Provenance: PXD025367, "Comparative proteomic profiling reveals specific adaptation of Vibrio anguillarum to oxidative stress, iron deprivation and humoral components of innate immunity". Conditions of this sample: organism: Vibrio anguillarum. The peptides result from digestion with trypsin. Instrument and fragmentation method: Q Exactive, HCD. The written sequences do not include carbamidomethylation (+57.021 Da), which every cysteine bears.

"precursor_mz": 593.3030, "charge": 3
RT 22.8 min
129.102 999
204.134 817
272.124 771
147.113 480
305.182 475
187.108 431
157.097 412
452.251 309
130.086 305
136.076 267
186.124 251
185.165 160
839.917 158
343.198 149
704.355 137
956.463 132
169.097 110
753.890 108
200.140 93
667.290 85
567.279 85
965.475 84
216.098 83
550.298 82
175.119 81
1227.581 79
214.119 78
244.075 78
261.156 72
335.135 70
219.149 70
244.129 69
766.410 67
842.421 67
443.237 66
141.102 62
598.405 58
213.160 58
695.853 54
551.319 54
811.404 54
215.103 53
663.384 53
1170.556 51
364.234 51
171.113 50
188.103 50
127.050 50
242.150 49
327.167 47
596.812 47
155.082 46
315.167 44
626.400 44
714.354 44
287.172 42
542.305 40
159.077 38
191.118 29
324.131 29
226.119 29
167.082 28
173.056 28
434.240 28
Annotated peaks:
- y1 +K, 147.113
- y2 +G, 204.134
- y3 +T, 305.182
- y4 +F, 452.251
- y5 +D, 567.279
- y7 +ML, 811.404
- y9 +PG, 965.475
- y11^2 +AR, 596.812
- y13^2 +NT, 704.355
- y14^2 +V, 753.890
- y16^2 +GD, 839.917
- b2 +VG, 157.097
- b3 +D, 272.124
- y1-NH3, 130.086
- y2-H2O, 186.124
- y2-NH3, 187.108
- y3-H2O, 287.172
- y4-H2O, 434.240
- a2, 129.102
- a3, 244.129
- int PG, 155.082
- int TG, 159.077
- int GD, 173.056
- int NT-CO, 188.103
- int VN, 214.119
- int DV, 215.103
- int NT, 216.098
- int VNT, 315.167
- int NTAR, 443.237
Proposed peptides: {"VGDVNTARPGMLDFTGK": "99%"}
Mods: none
Matched intensity: 72%
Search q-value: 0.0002
Precursor neutral mass: 1776.887 Da
Order taken from the database: N5-T6, A7-R8, P9-G10, M11-L12